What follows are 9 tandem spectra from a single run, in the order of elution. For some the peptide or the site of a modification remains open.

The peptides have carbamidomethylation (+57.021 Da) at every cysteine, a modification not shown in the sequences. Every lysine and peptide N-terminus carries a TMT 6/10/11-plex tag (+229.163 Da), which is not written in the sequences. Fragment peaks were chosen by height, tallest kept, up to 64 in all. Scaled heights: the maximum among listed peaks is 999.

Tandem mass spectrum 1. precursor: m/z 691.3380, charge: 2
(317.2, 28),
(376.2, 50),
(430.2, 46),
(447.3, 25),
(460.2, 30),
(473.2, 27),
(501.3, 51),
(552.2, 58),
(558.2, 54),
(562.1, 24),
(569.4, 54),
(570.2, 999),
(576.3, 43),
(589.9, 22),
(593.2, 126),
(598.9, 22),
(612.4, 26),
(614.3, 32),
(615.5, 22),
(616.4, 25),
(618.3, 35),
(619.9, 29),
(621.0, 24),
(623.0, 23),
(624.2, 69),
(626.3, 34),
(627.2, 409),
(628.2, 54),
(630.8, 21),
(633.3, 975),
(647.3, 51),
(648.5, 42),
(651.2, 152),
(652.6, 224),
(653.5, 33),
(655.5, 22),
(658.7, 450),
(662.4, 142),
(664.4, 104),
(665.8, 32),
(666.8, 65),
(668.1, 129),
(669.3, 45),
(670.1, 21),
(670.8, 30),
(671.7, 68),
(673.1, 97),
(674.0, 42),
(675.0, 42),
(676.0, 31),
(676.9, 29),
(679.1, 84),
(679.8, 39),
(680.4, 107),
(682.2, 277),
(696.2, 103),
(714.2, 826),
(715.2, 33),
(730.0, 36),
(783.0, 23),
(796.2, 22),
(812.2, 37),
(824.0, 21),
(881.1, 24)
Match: SLAGSS[+79.9663]PPGSGR
Confidence: medium, 80%
Alternative assignments: SLAGS[+79.9663]SPPGSGR (very low, 15%)
Protein: Liprin-alpha 1 (Ppfia1, B8QI33)
Peak annotations, assuming the first: 317.2 -> b1, 376.2 -> y4, 430.2 -> b2, 501.3 -> b3, 552.2 -> y6-H2O, 558.2 -> b4, 570.2 -> y6, 627.2 -> b5-H2O, 628.2 -> b5-H2O iso1, 682.2 -> parent-H2O(2+), 714.2 -> b6-H3PO4, 715.2 -> b6-H3PO4 iso1, 812.2 -> b6

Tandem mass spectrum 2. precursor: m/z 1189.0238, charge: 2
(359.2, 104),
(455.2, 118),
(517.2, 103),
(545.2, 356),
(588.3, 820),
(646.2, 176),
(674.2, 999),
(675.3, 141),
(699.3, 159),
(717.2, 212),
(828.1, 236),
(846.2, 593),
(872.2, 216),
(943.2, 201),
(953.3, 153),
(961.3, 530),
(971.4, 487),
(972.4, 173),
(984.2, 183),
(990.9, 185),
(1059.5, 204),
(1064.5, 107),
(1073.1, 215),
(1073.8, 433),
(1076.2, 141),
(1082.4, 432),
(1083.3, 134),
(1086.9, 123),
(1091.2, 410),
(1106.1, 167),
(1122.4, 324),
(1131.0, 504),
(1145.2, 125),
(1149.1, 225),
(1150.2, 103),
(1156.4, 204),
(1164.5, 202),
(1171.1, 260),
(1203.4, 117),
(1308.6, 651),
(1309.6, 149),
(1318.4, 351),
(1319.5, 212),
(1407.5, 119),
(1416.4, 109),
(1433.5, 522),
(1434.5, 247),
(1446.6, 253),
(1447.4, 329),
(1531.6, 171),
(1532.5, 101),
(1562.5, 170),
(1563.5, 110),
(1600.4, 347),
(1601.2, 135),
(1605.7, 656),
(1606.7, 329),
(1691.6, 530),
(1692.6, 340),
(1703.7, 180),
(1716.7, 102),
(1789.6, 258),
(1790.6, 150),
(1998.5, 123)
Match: EGEEPTVYS[+79.9663]DDEEPKD
Confidence: fairly high, 90%
Alternative assignments: EGEEPT[+79.9663]VYSDDEEPKD (very low, 5%)
Formula: C92[13C]8H152N19[15N]2O43P
Share of listed intensity explained: 61%
Protein: Membrane-associated progesterone receptor component 1 (Pgrmc1, O55022)
Order taken from the database: G2-E3, P5-T6, Y8-D10, P14-K15
Peak annotations, assuming the first: 359.2 -> b1, 517.2 -> a3, 545.2 -> b3, 588.3 -> y3, 646.2 -> a4, 674.2 -> b4, 675.3 -> b4 iso1, 699.3 -> y4-H2O, 717.2 -> y4, 872.2 -> b6, 953.3 -> b7-H2O, 961.3 -> y6, 971.4 -> b7, 972.4 -> b7 iso1, 1073.8 -> b15-H3PO4(2+), 1122.4 -> b15(2+), 1203.4 -> b9-H3PO4, 1308.6 -> y9-H3PO4, 1309.6 -> y9-H3PO4 iso1, 1318.4 -> b10-H3PO4, 1319.5 -> b10-H3PO4 iso1, 1407.5 -> y10-H3PO4, 1416.4 -> b10, 1433.5 -> b11-H3PO4, 1434.5 -> b11-H3PO4 iso1, 1531.6 -> b11, 1532.5 -> b11 iso1, 1562.5 -> b12-H3PO4, 1563.5 -> b12-H3PO4 iso1, 1605.7 -> y12-H3PO4, 1691.6 -> b13-H3PO4, 1692.6 -> b13-H3PO4 iso1, 1703.7 -> y12, 1789.6 -> b13, 1790.6 -> b13 iso1

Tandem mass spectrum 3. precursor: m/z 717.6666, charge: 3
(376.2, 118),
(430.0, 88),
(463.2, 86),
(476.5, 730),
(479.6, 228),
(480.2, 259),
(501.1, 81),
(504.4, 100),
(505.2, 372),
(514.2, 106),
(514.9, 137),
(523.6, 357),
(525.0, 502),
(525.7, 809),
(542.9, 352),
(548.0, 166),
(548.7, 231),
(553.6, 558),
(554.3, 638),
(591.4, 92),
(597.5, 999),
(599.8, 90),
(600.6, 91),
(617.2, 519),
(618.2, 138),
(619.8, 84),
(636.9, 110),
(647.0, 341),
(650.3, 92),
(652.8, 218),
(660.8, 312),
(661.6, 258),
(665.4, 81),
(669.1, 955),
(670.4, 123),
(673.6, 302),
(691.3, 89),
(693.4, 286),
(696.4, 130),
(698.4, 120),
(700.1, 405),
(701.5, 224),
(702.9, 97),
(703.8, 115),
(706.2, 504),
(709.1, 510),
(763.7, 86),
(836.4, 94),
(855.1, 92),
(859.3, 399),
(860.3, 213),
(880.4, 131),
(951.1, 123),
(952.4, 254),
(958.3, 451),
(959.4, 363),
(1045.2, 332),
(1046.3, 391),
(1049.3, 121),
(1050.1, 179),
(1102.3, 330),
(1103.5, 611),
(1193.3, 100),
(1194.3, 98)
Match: GLTDDQVSGPPS[+79.9663]APTEDR
Confidence: fairly high, 95%
Formula: C83[13C]4H141N23[15N]O37P
Share of listed intensity explained: 30%
Protein: TFG protein (Tfg, Q9Z1A1)
Order taken from the database: G1-T3, D4-Q6, S12-A13, P14-R18
Peak annotations: 476.5 -> y8(2+) or y9-H3PO4(2+), 501.1 -> b3, 525.0 -> y9(2+), 553.6 -> y10(2+), 600.6 -> b10(2+), 617.2 -> y5, 618.2 -> y5 iso1, 647.0 -> y12(2+), 855.1 -> y7, 859.3 -> b6, 860.3 -> b6 iso1, 952.4 -> y8, 958.3 -> b7, 1045.2 -> b8, 1049.3 -> y9, 1102.3 -> b9, 1193.3 -> y11

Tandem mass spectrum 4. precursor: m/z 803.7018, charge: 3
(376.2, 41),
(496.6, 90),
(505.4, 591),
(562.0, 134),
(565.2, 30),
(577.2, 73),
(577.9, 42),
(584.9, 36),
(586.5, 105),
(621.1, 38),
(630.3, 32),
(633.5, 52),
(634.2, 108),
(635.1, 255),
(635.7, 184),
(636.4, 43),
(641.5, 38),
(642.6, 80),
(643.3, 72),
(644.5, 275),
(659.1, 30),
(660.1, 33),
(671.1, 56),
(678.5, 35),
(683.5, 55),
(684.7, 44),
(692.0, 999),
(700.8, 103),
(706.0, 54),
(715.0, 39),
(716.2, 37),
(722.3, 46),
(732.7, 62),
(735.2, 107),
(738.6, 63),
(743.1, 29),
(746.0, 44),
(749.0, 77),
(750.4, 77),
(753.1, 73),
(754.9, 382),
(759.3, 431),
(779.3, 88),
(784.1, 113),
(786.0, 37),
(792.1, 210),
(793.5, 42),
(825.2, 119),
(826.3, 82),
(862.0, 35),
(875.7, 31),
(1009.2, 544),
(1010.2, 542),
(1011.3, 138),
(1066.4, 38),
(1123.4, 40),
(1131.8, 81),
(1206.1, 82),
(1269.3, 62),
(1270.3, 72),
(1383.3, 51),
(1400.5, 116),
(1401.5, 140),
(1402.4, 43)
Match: TLSQS[+79.9663]SESGTLPSGPPGHTME
Confidence: very low, 35%
Alternative assignments: TLSQSS[+79.9663]ESGTLPSGPPGHTME (very low, 25%); TLSQSSES[+79.9663]GTLPSGPPGHTME (very low, 15%); TLS[+79.9663]QSSESGTLPSGPPGHTME (very low, 15%)
Protein: Protein NDRG2 (Ndrg2, Q9QYG0)
Peak annotations, assuming the first: 505.4 -> y10(2+), 562.0 -> y11(2+), 635.1 -> b10-H2O(2+), 644.5 -> b10(2+), 659.1 -> b4, 671.1 -> y6, 692.0 -> b11-H2O(2+), 700.8 -> b11(2+) or b12-H3PO4(2+), 792.1 -> y16(2+), 825.2 -> y8, 875.7 -> y17(2+), 1009.2 -> y10, 1131.8 -> b20(2+), 1400.5 -> b11

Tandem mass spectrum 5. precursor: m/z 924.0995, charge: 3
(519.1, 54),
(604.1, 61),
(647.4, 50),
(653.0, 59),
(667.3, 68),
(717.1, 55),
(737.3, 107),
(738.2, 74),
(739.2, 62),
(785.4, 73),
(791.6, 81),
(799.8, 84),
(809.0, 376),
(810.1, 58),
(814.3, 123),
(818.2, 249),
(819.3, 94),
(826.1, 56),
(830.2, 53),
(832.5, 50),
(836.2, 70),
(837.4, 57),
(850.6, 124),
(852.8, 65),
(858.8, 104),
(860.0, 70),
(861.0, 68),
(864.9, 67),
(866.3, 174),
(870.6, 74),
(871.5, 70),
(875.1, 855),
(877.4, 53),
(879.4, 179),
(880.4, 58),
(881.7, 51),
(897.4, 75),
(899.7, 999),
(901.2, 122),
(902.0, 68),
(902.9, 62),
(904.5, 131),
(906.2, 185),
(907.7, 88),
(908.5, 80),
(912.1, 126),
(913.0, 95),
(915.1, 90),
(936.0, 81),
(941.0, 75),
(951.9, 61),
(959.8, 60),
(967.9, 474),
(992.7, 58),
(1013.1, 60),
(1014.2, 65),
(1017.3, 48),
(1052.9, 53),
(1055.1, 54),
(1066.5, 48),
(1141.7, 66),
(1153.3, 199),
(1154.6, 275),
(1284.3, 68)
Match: QLS[+79.9663]PTPGYPSQYQLYAM[+15.9949]ENTR isolated at M+1
Confidence: very low, 35%
Alternative assignments: Q[+0.9840]LS[+79.9663]PTPGYPSQYQLYAM[+15.9949]ENTR (very low, 15%)
Peak annotations, assuming the first: 653.0 -> y10(2+), 737.3 -> y6, 809.0 -> y13(2+), 830.2 -> b13-H3PO4(2+), 879.4 -> b13(2+), 967.9 -> y16(2+) or b15-H3PO4(2+), 1066.5 -> y18(2+), 1153.3 -> b8

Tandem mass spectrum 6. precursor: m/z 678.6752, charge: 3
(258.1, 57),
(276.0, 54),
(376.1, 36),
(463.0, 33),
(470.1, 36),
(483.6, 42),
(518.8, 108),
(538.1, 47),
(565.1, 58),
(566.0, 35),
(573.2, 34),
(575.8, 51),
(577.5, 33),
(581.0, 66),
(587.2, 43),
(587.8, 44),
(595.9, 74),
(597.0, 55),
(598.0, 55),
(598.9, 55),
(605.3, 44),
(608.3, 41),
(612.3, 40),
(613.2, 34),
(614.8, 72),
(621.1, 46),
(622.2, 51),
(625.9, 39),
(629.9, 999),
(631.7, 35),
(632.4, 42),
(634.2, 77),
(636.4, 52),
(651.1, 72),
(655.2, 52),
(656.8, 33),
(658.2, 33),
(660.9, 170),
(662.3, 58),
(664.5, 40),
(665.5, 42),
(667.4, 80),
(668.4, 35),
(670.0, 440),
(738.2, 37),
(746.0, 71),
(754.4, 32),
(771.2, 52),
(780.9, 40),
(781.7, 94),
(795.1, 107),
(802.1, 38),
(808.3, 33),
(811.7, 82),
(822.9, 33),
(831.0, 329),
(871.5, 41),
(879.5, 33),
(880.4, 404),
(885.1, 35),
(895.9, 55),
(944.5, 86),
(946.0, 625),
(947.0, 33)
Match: AAQAS[+79.9663]LNALNDPIAVEQ
Confidence: medium, 75%
Peak annotations: 518.8 -> b8(2+), 781.7 -> b14-H3PO4(2+), 795.1 -> b13(2+), 880.4 -> b15(2+), 944.5 -> b16(2+)

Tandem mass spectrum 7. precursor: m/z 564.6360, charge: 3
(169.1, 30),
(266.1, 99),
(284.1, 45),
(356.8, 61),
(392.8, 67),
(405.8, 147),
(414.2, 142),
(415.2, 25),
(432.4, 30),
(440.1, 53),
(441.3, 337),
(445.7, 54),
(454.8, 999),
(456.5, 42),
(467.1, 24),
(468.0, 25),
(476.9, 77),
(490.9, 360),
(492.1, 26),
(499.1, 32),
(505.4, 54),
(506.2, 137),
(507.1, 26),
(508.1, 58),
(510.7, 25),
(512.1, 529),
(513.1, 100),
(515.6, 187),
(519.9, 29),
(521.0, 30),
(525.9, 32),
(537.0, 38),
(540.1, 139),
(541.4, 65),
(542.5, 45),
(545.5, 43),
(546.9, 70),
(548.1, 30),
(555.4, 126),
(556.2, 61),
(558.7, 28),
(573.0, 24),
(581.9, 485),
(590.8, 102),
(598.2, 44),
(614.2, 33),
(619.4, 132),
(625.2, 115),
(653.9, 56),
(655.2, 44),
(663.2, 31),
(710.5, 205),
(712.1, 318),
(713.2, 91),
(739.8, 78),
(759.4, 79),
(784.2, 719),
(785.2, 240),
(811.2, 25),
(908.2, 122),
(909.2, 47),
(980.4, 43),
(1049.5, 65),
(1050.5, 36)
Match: PLTGGEPVSLGS[+79.9663]LR
Confidence: medium, 70%
Alternative assignments: PLTGGEPVS[+79.9663]LGSLR (very low, 30%)
Protein: Glutathione peroxidase 1 (Gpx1, P11352)
Peak annotations, assuming the first: 405.8 -> y8-H3PO4(2+) or y7(2+), 414.2 -> y4-H3PO4, 415.2 -> y4-H3PO4 iso1, 440.1 -> b2, 441.3 -> b7(2+), 454.8 -> y8(2+) or y3, 490.9 -> b8(2+), 512.1 -> y4, 581.9 -> b10-H2O(2+), 590.8 -> b10(2+), 598.2 -> b4, 614.2 -> y6-H3PO4, 619.4 -> b11(2+), 625.2 -> y5, 653.9 -> b12-H3PO4(2+), 655.2 -> b5, 710.5 -> b13-H3PO4(2+), 712.1 -> y6, 713.2 -> y6 iso1, 784.2 -> b6, 785.2 -> b6 iso1, 811.2 -> y7, 908.2 -> y8, 909.2 -> y8 iso1, 980.4 -> b8

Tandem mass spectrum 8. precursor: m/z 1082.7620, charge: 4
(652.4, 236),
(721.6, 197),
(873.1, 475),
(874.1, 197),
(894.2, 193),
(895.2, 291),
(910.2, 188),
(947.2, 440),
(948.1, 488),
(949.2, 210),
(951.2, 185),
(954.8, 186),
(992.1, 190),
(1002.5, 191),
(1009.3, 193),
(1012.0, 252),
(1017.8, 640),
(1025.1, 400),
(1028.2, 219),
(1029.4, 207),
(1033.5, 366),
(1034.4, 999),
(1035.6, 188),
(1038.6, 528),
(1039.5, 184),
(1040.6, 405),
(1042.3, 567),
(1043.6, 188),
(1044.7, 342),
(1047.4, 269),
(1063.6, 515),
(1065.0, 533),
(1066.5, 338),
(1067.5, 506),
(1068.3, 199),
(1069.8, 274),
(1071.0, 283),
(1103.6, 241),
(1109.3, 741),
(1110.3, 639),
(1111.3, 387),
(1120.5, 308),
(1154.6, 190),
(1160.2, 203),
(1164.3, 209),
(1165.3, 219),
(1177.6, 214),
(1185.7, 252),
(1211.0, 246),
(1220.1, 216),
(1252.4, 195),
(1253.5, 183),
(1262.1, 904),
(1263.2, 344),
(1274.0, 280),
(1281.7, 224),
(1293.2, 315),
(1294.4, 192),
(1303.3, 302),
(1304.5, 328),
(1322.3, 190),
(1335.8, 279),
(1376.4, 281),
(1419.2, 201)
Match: unidentified

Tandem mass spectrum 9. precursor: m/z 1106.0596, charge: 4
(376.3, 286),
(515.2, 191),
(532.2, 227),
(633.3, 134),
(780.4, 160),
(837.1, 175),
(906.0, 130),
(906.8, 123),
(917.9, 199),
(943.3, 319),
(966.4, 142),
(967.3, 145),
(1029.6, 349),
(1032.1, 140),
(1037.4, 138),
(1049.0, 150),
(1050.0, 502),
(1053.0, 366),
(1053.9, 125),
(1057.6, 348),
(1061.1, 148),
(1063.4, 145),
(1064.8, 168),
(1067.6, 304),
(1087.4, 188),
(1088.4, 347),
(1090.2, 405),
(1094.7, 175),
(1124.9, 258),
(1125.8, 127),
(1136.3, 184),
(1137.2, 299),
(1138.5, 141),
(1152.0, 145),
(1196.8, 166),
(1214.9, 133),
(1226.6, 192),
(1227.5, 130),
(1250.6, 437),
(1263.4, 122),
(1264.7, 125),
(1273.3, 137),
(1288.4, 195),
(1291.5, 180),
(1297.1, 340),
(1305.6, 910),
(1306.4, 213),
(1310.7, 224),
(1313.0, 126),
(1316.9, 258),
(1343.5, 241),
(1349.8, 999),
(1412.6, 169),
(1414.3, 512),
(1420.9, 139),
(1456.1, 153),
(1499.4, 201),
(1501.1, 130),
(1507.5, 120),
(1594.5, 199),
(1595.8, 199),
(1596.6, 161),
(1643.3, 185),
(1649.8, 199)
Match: GIDPPQVLSPDM[+15.9949]VPPSERGT[+79.9663]PIPDSSSTLASGEFTGVK isolated at M+1
Confidence: very low, 25%
Alternative assignments: GIDPPQVLS[+79.9663]PDM[+15.9949]VPPSERGTPIPDSSSTLASGEFTGVK isolated at M+1 (very low, 15%); GIDPPQVLSPDM[+15.9949]VPPSERGTPIPDSSS[+79.9663]TLASGEFTGVK isolated at M+1 (very low, 10%); GIDPPQVLSPDM[+15.9949]VPPSERGTPIPDS[+79.9663]SSTLASGEFTGVK isolated at M+1 (very low, 10%)
Peak annotations, assuming the first: 376.3 -> y1, 515.2 -> b3, 532.2 -> y3, 633.3 -> y4, 780.4 -> y5, 966.4 -> y7, 1053.0 -> y19-H3PO4(2+), 1063.4 -> y28(3+), 1124.9 -> y30(3+) or y9, 1273.3 -> y22(2+), 1305.6 -> b22(2+), 1316.9 -> y23(2+), 1594.5 -> y28(2+)

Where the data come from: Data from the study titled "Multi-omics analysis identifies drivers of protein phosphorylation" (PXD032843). In terms of species, the sample is from Mus musculus. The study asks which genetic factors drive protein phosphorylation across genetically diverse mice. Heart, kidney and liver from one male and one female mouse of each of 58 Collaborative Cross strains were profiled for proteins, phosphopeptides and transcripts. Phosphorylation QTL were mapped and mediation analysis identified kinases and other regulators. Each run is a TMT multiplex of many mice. Sample details: strain: Collaborative Cross strains (mixed in multiplex); material: liver; treatment: fasted 6 hours; extract: Fe-NTA phosphopeptide enrichment; multiplexed samples: male and female mice of 58 Collaborative Cross strains plus pooled reference. The proteins had been digested by trypsin. Acquired with CID fragmentation. Fragments were measured at unit resolution, so match them within 0.5 m/z.